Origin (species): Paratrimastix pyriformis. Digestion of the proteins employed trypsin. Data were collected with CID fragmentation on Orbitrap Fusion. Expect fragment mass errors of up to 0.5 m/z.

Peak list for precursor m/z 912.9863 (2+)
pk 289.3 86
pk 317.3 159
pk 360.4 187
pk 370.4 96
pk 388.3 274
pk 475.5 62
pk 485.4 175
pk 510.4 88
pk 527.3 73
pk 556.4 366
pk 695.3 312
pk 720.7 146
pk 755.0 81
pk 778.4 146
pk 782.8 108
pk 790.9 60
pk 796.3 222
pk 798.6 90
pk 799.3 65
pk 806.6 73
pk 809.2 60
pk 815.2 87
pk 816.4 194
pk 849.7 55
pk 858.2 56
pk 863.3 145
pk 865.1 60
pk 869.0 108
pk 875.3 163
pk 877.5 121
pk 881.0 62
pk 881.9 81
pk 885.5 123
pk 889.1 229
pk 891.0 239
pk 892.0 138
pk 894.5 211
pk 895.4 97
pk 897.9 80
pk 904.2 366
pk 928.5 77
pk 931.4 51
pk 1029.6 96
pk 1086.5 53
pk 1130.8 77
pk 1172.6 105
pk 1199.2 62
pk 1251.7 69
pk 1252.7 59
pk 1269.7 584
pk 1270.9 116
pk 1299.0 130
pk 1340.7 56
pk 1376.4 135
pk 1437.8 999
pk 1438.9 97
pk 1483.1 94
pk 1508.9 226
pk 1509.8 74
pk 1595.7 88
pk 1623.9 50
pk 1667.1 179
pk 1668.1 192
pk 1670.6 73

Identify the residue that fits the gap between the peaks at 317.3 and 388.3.
Gap 71.0: alanine (A), residue mass 71.0.

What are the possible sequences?
1. (tmt)-SAPAPSSTTTPAPSPAR (prob. 0.99)

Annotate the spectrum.
mz,ion
527.3,y5
695.3,y7
1172.6,y12
1269.7,y13
1340.7,y14
1437.8,y15
1508.9,y16
755.0,y16++
317.3,b1
388.3,b2
485.4,b3
556.4,b4
928.5,b8
1029.6,b9
1130.8,b10
510.4,y5-NH3
1251.7,y13-H2O
370.4,b2-H2O
289.3,a1
360.4,a2
904.2,p-H2O++
1270.9,y13 isotope
1438.9,y15 isotope
1509.8,y16 isotope